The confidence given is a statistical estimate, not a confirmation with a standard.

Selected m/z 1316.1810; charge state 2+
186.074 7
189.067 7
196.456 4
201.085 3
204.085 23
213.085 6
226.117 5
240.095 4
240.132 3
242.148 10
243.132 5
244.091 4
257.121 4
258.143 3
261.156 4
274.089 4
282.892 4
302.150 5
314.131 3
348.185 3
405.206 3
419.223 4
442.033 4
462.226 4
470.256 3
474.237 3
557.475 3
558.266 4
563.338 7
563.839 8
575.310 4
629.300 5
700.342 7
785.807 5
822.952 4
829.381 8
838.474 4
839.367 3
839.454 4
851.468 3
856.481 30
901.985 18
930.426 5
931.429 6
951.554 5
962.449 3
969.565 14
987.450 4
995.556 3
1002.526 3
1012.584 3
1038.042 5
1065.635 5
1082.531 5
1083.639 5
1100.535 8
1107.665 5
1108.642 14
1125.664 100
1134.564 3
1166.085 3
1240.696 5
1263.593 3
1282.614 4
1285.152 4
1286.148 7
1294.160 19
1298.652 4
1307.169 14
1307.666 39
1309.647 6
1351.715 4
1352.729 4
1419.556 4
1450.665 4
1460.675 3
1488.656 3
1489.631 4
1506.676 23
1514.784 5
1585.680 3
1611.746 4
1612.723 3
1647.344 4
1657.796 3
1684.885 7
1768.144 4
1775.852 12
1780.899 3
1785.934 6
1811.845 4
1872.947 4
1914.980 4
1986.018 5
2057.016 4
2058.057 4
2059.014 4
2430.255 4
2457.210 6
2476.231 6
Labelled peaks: 405.206 y_3 | 462.226 y_4 | 575.310 y_5 | 856.481 y_8 | 1012.584 y_9 | 1125.664 y_10 | 1240.696 y_11 | 822.952 y_14^2 | 851.468 y_15^2 | 901.985 y_16^2 | 189.067 b_2 | 302.150 b_3 | 558.266 b_5 | 629.300 b_6 | 700.342 b_7 | 829.381 b_8 | 930.426 b_9 | 987.450 b_10 | 1100.535 b_11 | 1263.593 b_12 | 1506.676 b_14 | 1775.852 b_16 | 2057.016 b_19 | 2457.210 b_23 | 838.474 y_8-H2O | 839.454 y_8-NH3 | 995.556 y_9-NH3 | 1107.665 y_10-H2O | 1108.642 y_10-NH3 | 1351.715 y_12-NH3 | 1514.784 y_13-NH3 | 1684.885 y_15-NH3 | 1785.934 y_16-NH3 | 1914.980 y_17-NH3 | 1986.018 y_18-NH3 | 1082.531 b_11-H2O | 1488.656 b_14-H2O | 1489.631 b_14-NH3 | 1307.169 prec-H2O^2 | 1307.666 prec-NH3^2 | 201.085 int AE | 242.148 int LQ | 244.091 int QD | 257.121 int QQ | 1352.729 y_12-NH3+i
Leading candidate: GMLQQAAETGLYQDLRPALLGTER (almost certain, 99%)
Modified residues: none; Elemental formula: C113H187N33O37S; Bond coverage: 18 of 23; Protein: Methyltransferase-like protein 27 (LOC115591624, A0A671UQD7); Residues: 99-122; Taxon: Sparus aurata; Measured neutral mass: 2630.347 Da; Order not fixed by the main ion series: G1-M2, P17-L19, T22-E23

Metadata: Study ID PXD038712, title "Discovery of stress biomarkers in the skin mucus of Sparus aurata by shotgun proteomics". Taxon: Sparus aurata. Recorded for this sample: material: skin mucus; treatment: hypoxia. Peptides were generated by digestion with trypsin. Instrument used: Q Exactive.